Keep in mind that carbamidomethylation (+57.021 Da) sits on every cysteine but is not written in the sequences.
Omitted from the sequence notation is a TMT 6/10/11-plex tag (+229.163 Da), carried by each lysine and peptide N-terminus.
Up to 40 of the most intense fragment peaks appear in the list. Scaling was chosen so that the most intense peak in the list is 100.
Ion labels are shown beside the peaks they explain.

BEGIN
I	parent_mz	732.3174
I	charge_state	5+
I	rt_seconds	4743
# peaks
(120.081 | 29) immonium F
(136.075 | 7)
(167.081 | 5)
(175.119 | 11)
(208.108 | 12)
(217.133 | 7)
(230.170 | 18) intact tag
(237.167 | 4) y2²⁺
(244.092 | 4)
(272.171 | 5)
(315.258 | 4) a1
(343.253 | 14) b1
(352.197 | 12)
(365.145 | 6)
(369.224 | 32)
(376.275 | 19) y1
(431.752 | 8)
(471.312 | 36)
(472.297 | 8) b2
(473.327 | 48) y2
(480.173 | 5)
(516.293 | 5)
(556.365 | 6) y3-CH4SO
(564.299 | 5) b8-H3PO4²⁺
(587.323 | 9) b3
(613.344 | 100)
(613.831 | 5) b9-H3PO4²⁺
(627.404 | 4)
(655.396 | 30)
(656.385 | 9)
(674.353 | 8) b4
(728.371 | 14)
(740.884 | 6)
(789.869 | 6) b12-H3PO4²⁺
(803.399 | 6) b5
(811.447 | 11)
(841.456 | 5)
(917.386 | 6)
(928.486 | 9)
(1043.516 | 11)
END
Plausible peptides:
#1 LEDSEVRS(ph)VAS(ph)NQSEMEFSS(ph)LQDM(ox)PK: 25%
#2 LEDSEVRS(ph)VAS(ph)NQSEMEFS(ph)SLQDM(ox)PK: 20%
#3 LEDSEVRS(ph)VAS(ph)NQS(ph)EMEFSSLQDM(ox)PK: 20%
#4 LEDSEVRS(ph)VAS(ph)NQS(ph)EM(ox)EFSSLQDMPK: 15%
Same sequence; the site is what is uncertain.
Measured neutral mass: 3656.551 Da

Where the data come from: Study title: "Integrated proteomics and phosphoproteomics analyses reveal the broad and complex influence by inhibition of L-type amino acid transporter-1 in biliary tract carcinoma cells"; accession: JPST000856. The sample was sourced from Homo sapiens. Proteins were proteolysed with trypsin. Analysis was carried out on Q Exactive.